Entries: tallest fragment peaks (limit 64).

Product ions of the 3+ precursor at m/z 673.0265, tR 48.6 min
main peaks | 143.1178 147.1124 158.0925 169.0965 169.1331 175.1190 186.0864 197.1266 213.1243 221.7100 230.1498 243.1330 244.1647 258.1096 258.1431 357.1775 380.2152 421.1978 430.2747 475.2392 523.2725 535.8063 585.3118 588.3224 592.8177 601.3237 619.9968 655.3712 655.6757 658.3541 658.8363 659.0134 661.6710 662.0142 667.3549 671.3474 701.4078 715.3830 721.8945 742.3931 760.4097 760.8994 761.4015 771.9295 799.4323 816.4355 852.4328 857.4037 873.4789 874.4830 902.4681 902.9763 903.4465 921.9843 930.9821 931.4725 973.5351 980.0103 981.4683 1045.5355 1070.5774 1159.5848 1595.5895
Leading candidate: (+57.02)-RNFILDQTNVSAAAQRR [moderate, 65%] or another sequence or form [very low, 35%]
Observed mass: 2016.058 Da
Peak labels: 601.3237: y11++, 175.1190: y1, 816.4355: b6, 742.3931: y7-NH3, 667.3549: precursor-NH3+++, 588.3224: b4, 701.4078: b5, 902.9763: y16++ iso1, 1159.5848: b9, 771.9295: y14++, 655.3712: y6-NH3, 592.8177: y11-NH3++, 258.1431: internal VSA, 921.9843: b16++, 357.1775: internal LDQ, 523.2725: b8++, 1045.5355: b8, 475.2392: b3, 658.8363: y12++, 715.3830: y13++, 380.2152: y7++, 902.4681: y16++, 158.0925: y1-NH3

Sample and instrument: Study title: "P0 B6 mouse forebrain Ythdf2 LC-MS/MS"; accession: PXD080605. Species sampled: Mus musculus. Recorded for this sample: strain: C57BL/6; material: forebrain; time: postnatal day 0; genotype: Mettl14 conditional knockout (Nestin-Cre); treatment: Ythdf2 antibody pull-down; extract: co-immunoprecipitation, in-gel digest. Cleavage enzyme: trypsin. The fragmentation method was HCD, and the measurements were made on Q Exactive Plus.